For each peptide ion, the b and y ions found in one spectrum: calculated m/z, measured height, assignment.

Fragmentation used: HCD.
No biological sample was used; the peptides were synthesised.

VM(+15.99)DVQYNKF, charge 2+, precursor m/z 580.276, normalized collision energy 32
[166.086,10000] <y1>; [247.111,3601] <b2>; [294.181,2800] <y2>; [362.138,5200] <b3>; [408.224,1801] <y3>; [457.224,200] <y7 2+>
[461.206,1801] <b4>; [530.742,400] <y8 2+>; [571.287,2300] <y4>; [589.265,1100] <b5>; [699.346,1600] <y5>; [752.328,300] <b6>
[798.414,1500] <y6>; [866.371,100] <b7>; [913.441,3999] <y7>; [1060.477,1500] <y8>

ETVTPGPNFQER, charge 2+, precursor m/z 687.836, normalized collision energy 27
[175.119,100] <y1>; [231.098,500] <b2>; [330.166,700] <b3>; [395.696,300] <y6 2+>; [424.206,200] <y7 2+>; [431.214,1200] <b4>
[432.220,200] <y3>; [472.733,5698] <y8 2+>; [523.257,2300] <y9 2+>; [790.384,500] <y6>; [847.406,700] <y7>; [944.458,10000] <y8>
[1045.506,1400] <y9>; [1144.575,300] <y10>

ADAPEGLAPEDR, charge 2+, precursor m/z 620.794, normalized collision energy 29
[175.119,600] <y1>; [187.071,900] <b2>; [258.108,600] <b3>; [290.146,500] <y2>; [355.161,300] <b4>; [484.204,200] <b5>
[492.243,10000] <y9 2+>; [516.241,3601] <y4>; [527.762,1700] <y10 2+>; [587.278,3799] <y5>; [654.309,400] <b7>; [700.362,900] <y6>
[725.346,300] <b8>; [757.384,3999] <y7>; [886.427,2100] <y8>; [983.479,2600] <y9>; [1054.516,300] <y10>

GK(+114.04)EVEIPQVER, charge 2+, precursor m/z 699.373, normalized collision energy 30
[175.119,700] <y1>; [300.167,1899] <b2>; [304.162,500] <y2>; [403.230,400] <y3>; [429.209,2200] <b3>; [528.278,1500] <b4>
[531.289,100] <y4>; [628.341,10000] <y5>; [657.320,1100] <b5>; [670.862,700] <y10 2+>; [741.425,3101] <y6>; [770.404,1899] <b6>
[870.468,5098] <y7>; [969.536,4800] <y8>; [1098.579,7402] <y9>

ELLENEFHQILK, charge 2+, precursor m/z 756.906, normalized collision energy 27
[147.113,4399] <y1>; [243.134,9800] <b2>; [260.197,4500] <y2>; [356.218,2000] <b3>; [373.281,1801] <y3>; [485.261,1100] <b4>
[501.340,2900] <y4>; [514.780,1500] <y8 2+>; [570.770,500] <b9 2+>; [579.301,2400] <y9 2+>; [599.304,400] <b5>; [635.843,10000] <y10 2+>
[638.398,3401] <y5>; [692.385,2000] <y11 2+>; [728.346,900] <b6>; [785.467,3301] <y6>; [875.415,400] <b7>; [914.509,2000] <y7>
[1012.473,1300] <b8>; [1028.552,5200] <y8>; [1140.532,1300] <b9>; [1157.595,5098] <y9>; [1253.616,1899] <b10>; [1270.679,2700] <y10>
[1366.700,1400] <b11>

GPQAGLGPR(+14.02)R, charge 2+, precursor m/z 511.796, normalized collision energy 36
[155.081,8599] <b2>; [175.119,10000] <y1>; [283.140,5400] <b3>; [306.701,700] <y5 2+>; [335.211,1801] <y6 2+>; [354.177,3000] <b4>
[370.730,2700] <y7 2+>; [411.199,1801] <b5>; [434.759,1100] <y8 2+>; [483.286,5498] <y9 2+>; [499.310,2500] <y4>; [524.283,1300] <b6>
[612.394,1300] <y5>; [669.415,4199] <y6>; [740.453,4299] <y7>; [848.474,2500] <b9>; [868.511,1899] <y8>

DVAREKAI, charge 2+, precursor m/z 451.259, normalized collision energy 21
[132.102,1200] <y1>; [203.139,3999] <y2>; [215.103,2200] <b2>; [331.234,300] <y3>; [344.211,1100] <y6 2+>; [350.193,500] <b6 2+>
[385.711,10000] <b7 2+>; [393.745,4099] <y7 2+>; [571.283,500] <b5>; [616.378,300] <y5>; [687.415,3401] <y6>; [699.378,5298] <b6>
[770.416,1400] <b7>

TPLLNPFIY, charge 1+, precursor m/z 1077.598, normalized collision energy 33
[199.108,1200] <b2>; [295.165,2000] <y2>; [312.192,7202] <b3>; [425.276,4600] <b4>; [539.319,10000] <b5>; [636.372,1500] <b6>
[783.440,2300] <b7>; [896.524,1500] <b8>

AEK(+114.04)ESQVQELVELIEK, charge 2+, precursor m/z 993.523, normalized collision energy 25
[147.113,1100] <y1>; [201.087,200] <b2>; [276.155,4700] <y2>; [389.239,3899] <y3>; [443.225,6602] <b3>; [502.324,3701] <y4>
[572.267,5200] <b4>; [628.810,300] <b10 2+>; [631.366,5698] <y5>; [659.299,1600] <b5>; [730.435,2900] <y6>; [742.865,1200] <b12 2+>
[787.358,2900] <b6>; [799.407,1400] <b13 2+>; [843.519,2400] <y7>; [855.949,600] <b14 2+>; [886.427,5400] <b7>; [893.483,10000] <y14 2+>
[920.470,500] <b15 2+>; [958.005,700] <y15 2+>; [972.561,3101] <y8>; [1014.485,1600] <b8>; [1100.620,7700] <y9>; [1143.528,1200] <b9>
[1199.688,5200] <y10>; [1256.612,1500] <b10>; [1327.747,2900] <y11>; [1355.680,2500] <b11>; [1414.779,7002] <y12>; [1484.723,1100] <b12>
[1543.821,3999] <y13>; [1597.807,1400] <b13>; [1710.891,1100] <b14>

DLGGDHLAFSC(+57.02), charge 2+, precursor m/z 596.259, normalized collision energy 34
[179.048,10000] <y1>; [229.118,1400] <b2>; [266.081,6802] <y2>; [286.140,200] <b3>; [413.149,600] <y3>; [595.247,1300] <b6>
[708.331,1400] <b7>; [734.329,100] <y6>; [779.368,2100] <b8>; [926.437,900] <b9>; [963.399,1100] <y9>; [1013.469,300] <b10>

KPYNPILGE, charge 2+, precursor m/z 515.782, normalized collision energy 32
[148.060,5801] <y1>; [205.082,10000] <y2>; [226.155,800] <b2>; [300.661,700] <b5 2+>; [318.166,2200] <y3>; [357.203,600] <b6 2+>
[389.218,500] <b3>; [503.261,8799] <b4>; [528.303,800] <y5>; [600.314,2300] <b5>; [713.398,7798] <b6>; [826.482,6699] <b7>
[883.504,1200] <b8>

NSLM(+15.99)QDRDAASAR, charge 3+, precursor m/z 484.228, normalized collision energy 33
[175.119,1400] <y1>; [202.082,1600] <b2>; [246.156,200] <y2>; [315.166,700] <b3>; [333.188,1100] <y3>; [373.699,2900] <y7 2+>
[404.225,1400] <y4>; [431.212,2000] <y8 2+>; [475.262,1899] <y5>; [495.242,5898] <y9 2+>; [559.748,400] <b10 2+>; [568.759,10000] <y10 2+>
[590.289,800] <y6>; [625.301,5098] <y11 2+>; [668.817,2700] <y12 2+>

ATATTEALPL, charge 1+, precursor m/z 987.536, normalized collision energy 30
[173.092,3572] <b2>; [229.155,10000] <y2>; [244.129,4761] <b3>; [345.177,4761] <b4>; [413.276,2142] <y4>; [446.225,2620] <b5>
[575.267,7144] <b6>; [646.304,10000] <b7>; [759.388,2620] <b8>

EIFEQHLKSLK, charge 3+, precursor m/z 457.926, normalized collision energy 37
[147.113,10000] <y1>; [243.134,700] <b2>; [260.197,3701] <y2>; [347.229,7402] <y3>; [363.237,2900] <y6 2+>; [427.266,900] <y7 2+>
[475.324,6299] <y4>; [491.788,1400] <y8 2+>; [565.322,2400] <y9 2+>; [588.408,6001] <y5>; [725.467,5498] <y6>; [853.525,1300] <y7>
[982.568,600] <y8>